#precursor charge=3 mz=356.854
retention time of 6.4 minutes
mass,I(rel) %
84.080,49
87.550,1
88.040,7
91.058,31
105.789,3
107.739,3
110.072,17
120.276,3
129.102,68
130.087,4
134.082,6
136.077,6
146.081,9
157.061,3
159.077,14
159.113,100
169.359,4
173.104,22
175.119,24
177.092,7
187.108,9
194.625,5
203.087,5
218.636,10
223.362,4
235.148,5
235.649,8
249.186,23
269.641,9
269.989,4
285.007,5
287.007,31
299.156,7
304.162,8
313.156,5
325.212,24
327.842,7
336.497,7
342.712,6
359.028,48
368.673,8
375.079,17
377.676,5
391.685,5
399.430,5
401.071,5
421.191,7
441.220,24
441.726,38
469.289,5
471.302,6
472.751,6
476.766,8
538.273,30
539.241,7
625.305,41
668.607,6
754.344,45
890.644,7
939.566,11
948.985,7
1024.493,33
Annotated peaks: {"imm. K-17": 84.080, "imm. H": 110.072, "a_2": 159.113, "y_1": 175.119, "b_2": 187.108, "y_4^2+": 269.641, "y_2": 304.162, "y_5^2+": 313.156, "y_8^3+": 327.842, "y_6-18^2+": 368.673, "y_6^2+": 377.676, "y_3": 441.220, "y_7^2+": 441.726, "y_4": 538.273, "y_5": 625.305, "y_6": 754.344}
Sequences that fit:
* SVKESPHER, probability 0.99
Formula: C44H73N15O16
Explained intensity: 45%
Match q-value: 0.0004
Source protein: Calcium release-activated calcium channel protein 1 (ORAI1, Q96D31)
Position in protein: 159-167
Protein's organism: Homo sapiens
Precursor neutral mass: 1067.540 Da
Residues the ladder does not order: none

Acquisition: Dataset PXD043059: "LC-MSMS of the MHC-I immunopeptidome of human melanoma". Taxon: Homo sapiens. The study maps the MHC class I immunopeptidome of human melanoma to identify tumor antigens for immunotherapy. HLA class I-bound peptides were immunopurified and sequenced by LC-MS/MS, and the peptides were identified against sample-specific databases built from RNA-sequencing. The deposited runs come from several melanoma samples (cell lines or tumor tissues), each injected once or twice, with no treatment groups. Experimental condition: extract: MHC class I immunoprecipitated peptides. There was no protease digestion in this experiment. The data come from orbitrap.